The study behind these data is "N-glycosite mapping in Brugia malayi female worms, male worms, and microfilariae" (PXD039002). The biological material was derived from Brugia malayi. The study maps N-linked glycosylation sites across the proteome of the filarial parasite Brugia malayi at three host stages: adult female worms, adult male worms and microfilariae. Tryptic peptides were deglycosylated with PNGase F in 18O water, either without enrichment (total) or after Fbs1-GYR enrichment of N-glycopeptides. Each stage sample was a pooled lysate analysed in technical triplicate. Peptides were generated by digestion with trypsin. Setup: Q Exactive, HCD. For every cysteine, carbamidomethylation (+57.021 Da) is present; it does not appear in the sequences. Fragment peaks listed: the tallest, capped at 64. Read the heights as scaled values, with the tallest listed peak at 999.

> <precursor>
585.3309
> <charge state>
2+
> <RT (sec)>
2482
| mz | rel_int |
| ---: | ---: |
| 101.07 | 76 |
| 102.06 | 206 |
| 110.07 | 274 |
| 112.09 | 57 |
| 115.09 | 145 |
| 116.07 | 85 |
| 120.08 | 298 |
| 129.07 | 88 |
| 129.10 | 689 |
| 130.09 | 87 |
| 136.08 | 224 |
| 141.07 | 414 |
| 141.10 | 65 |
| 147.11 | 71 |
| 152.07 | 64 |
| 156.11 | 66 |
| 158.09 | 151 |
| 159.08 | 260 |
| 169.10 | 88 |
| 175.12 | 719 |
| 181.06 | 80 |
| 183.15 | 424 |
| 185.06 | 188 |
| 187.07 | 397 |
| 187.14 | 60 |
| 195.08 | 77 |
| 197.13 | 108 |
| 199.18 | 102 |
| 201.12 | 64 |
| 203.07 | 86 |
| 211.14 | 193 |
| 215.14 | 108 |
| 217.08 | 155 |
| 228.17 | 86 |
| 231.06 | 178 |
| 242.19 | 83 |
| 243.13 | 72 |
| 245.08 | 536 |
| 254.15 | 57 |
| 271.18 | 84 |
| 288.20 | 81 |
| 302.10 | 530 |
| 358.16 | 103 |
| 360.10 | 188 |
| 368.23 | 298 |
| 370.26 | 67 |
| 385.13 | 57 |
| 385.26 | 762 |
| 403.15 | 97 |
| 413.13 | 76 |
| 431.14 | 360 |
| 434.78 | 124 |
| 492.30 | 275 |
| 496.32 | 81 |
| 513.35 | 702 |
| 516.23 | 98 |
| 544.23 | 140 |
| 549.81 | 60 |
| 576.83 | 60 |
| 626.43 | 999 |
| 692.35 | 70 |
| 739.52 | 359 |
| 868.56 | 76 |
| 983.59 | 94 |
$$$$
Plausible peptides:
* ADDEIIKPIR (99%)
Formula: C51H88N14O17
Calculated mass: 1168.6452 Da
Error: +1.8 ppm
Share of listed intensity explained: 71%
Species: Brugia malayi
Order not fixed by the main ion series: none
Annotated peaks:
ion	m/z
y1	175.12
y2	288.20
y3	385.26
y4	513.35
y5	626.43
y6	739.52
y6²⁺	370.26
y7	868.56
y7²⁺	434.78
y8	983.59
y8²⁺	492.30
y9²⁺	549.81
b2	187.07
b3	302.10
b4	431.14
b5	544.23
y1-NH3	158.09
y2-NH3	271.18
y3-NH3	368.23
y4-NH3	496.32
b4-H2O	413.13
a2	159.08
a4	403.15
a5	516.23
int(PI-CO)	183.15
int(DD-CO)	203.07
int(PI)	211.14
int(EI-CO)	215.14
int(DE-CO)	217.08
int(DD)	231.06
int(IK)	242.19
int(EI)	243.13
int(DE)	245.08
int(DEI)	358.16
int(DDE)	360.10
Imm-E	102.06
Imm-R-NH3	112.09